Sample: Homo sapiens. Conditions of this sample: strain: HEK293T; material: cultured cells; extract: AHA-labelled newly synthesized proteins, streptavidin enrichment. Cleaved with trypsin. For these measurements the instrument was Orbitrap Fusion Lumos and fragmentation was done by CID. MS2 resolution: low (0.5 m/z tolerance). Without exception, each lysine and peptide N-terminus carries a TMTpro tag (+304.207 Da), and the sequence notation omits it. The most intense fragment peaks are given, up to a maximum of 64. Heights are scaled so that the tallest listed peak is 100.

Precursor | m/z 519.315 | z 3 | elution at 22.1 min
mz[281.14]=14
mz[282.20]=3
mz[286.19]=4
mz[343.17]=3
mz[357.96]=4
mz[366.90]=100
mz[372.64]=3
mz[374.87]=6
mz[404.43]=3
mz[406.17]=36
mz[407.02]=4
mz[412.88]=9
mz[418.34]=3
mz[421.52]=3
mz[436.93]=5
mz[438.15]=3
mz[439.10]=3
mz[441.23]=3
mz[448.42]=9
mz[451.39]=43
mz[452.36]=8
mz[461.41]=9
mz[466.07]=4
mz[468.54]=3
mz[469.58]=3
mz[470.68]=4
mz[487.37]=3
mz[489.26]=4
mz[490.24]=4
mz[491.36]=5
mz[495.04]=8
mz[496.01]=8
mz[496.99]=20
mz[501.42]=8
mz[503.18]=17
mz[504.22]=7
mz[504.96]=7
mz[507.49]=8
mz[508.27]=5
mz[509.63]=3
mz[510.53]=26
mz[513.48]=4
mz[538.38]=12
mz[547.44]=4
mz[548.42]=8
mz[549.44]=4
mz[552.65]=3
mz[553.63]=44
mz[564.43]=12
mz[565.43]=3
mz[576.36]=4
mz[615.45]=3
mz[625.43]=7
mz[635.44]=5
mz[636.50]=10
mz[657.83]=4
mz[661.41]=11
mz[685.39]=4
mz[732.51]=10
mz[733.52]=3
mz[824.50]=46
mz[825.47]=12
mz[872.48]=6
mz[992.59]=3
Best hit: QDLYPALK
Reliability: 99%
Runners-up: nothing close
Mods: only the fixed ones
Formula: C60[13C]14H120N12[15N]4O19
Calculated mass: 1554.9267 Da
Share of listed intensity explained: 56%
Backbone bonds with an ion: 6 of 7
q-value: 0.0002
Neutral mass: 1554.923 Da
Residues the ladder does not order: Q1-D2
Fragment assignments:
* 366.90 = y4^2+
* 824.50 = b4
* 553.63 = b7^2+
* 451.39 = y1
* 496.99 = b6^2+
* 564.43 = y2
* 825.47 = b4 isotope
* 661.41 = b3
* 732.51 = y4
* 461.41 = b5^2+
* 412.88 = b4^2+
* 448.42 = y5^2+
* 548.42 = b2
* 504.96 = y6^2+
* 635.44 = y3
* 549.44 = b2 isotope
* 547.44 = y2-NH3
* 992.59 = b6
* 565.43 = y2 isotope
* 733.52 = y4 isotope